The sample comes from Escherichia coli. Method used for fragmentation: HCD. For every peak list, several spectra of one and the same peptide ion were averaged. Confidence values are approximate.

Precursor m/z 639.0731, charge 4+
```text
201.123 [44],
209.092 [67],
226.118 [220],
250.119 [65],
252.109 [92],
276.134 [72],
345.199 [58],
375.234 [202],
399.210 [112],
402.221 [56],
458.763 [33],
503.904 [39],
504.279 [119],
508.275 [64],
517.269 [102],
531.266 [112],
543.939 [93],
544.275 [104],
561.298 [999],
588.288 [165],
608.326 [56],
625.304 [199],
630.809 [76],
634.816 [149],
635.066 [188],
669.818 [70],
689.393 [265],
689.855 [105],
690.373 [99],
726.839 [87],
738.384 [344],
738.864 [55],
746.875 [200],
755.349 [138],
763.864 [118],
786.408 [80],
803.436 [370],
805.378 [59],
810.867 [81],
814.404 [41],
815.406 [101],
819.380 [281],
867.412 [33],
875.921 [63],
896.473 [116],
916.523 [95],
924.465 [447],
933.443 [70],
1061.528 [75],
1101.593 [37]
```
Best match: NQRPELWHNYNGQINKGESIR 99%
Mods: none
Formula: C110H169N37O34
Monoisotopic mass: 2552.2633 Da
Explained intensity: 84%
Cleavages seen: 15 of 20
Protein match: Sulfate adenylyltransferase subunit 2 (cysD, P21156)
Explained peaks: 561.298 [y5], 924.465 [b7], 803.436 [y7], 738.384 [b6], 819.380 [b13++], 689.393 [y6], 375.234 [y3], 746.875 [y13++], 625.304 [b5], 635.066 [prec-NH3++++ M+1], 588.288 [b9++], 634.816 [prec-NH3++++], 755.349 [b12++], 504.279 [y4], 896.473 [a7], 399.210 [b3], 531.266 [b8++], 689.855 [y12++], 544.275 [y5-NH3], 815.406 [y14++], 916.523 [y8], 543.939 [y14+++], 252.109 [HN internal], 726.839 [b11++], 810.867 [b13-NH3++], 786.408 [y7-NH3], 1061.528 [b8], 669.818 [b10++], 875.921 [b14++], 345.199 [y6++], 402.221 [y7++], 608.326 [y11++], 201.123 [SI internal], 503.904 [b12+++], 1101.593 [y10], 867.412 [b14-NH3++], 458.763 [y8++]